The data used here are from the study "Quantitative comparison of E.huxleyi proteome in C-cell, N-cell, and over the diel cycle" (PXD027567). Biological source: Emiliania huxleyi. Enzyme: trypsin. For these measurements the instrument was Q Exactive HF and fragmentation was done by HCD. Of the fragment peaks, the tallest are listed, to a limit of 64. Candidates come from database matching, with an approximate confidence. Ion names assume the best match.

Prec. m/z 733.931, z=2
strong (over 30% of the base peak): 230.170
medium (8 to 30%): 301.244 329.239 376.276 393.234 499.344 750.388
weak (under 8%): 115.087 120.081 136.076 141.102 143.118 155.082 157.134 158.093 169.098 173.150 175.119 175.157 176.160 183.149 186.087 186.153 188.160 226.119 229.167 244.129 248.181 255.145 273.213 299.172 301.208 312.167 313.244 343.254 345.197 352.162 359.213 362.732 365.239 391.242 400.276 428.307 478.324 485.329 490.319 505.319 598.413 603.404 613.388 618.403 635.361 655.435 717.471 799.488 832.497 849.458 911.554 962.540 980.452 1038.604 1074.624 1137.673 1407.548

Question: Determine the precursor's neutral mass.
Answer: 1465.847 Da = 2 × (m/z − 1.00728).

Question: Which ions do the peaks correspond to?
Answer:
y1	376.276
y2	505.319
y3	618.403
y4	717.471
y5	832.497
y7	1074.624
b1	393.234
b3	635.361
b4	750.388
b5	849.458
b6	962.540
a1	365.239
a2	478.324
Imm-Y	136.076
tag ion	230.170

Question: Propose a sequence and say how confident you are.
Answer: (+229.16)-YLEDVLEK(+229.16)
Confidence: very high, 99%
Probable second peptide in the scan: (+229.16)-VVGQLGQILGPR, 2+, precursor 733.46. Ions: y1 175.119, b2 428.307, b3 485.329, b4 613.388, b7 911.554, y10 1038.604, y11 1137.673